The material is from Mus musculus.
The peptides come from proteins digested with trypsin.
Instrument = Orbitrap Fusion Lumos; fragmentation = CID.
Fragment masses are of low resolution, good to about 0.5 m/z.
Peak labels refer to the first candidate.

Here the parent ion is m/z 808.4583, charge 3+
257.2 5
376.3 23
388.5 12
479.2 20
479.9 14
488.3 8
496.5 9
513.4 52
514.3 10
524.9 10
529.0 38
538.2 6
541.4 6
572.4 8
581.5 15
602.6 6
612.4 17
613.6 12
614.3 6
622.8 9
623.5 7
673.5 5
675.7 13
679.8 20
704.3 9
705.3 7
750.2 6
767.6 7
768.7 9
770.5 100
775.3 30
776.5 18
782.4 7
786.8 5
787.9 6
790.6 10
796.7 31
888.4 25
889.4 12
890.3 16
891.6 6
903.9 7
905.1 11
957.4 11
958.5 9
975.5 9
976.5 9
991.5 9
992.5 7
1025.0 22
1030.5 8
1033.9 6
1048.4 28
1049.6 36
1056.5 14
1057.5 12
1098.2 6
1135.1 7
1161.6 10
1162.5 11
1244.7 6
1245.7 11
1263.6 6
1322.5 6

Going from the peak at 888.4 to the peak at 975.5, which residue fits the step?
Spacing 87.1 -> serine (S), residue mass 87.0.

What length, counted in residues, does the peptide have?
Residues: 18.

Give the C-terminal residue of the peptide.
That is lysine (K).

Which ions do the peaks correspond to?
  376.3 y1
  513.4 y2
  257.2 y2^2+
  612.4 y3
  890.3 y5
  991.5 y6
  1048.4 y7
  524.9 y7^2+
  675.7 y10^2+
  768.7 y12^2+
  1049.6 y17^2+
  541.4 b3
  704.3 b4
  888.4 b6
  975.5 b7
  767.6 b13^2+
  1025.0 b17^2+
  1030.5 y7-18
  957.4 b7-18
  1056.5 b8-18
  581.5 b9^2+ or y8^2+
  622.8 b10-18^2+ or y9-18^2+
  775.3 y4 or b5
  1161.6 y8 or b9
  514.3 y2 isotope
  889.4 b6 isotope
  1057.5 b8-18 isotope

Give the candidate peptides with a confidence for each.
{"[+229.1629]-PLTYAISVSTLGTDYVHK[+229.1629]": "99%"}

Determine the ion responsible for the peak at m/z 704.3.
Ion b4 is the peak at m/z 704.3: the first 4 residues (PLTY), charge 1+.